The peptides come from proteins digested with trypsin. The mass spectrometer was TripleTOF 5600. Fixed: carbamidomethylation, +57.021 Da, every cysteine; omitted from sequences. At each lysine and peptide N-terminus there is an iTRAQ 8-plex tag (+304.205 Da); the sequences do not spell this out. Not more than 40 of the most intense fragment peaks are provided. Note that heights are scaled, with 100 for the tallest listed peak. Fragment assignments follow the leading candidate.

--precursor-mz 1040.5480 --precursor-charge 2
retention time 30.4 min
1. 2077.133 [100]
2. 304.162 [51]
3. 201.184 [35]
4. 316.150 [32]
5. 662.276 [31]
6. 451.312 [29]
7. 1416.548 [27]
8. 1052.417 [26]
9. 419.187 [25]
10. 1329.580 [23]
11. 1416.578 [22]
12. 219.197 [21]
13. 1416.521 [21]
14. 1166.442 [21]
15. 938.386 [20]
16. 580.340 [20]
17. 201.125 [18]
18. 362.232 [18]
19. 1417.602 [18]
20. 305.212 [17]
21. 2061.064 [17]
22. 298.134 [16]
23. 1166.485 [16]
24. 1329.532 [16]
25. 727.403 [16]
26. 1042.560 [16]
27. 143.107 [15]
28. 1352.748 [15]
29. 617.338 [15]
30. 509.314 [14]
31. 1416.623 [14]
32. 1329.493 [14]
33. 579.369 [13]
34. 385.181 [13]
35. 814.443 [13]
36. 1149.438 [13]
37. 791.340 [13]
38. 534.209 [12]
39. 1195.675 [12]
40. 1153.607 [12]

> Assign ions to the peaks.
305.212 tag ion
362.232 b1+
451.312 y1+
579.369 y2+
580.340 b3+
727.403 b4+
814.443 b5+
1042.560 b7+
1153.607 y8+

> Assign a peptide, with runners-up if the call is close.
GFAFSIDSSGLDQK
Estimated confidence: near certain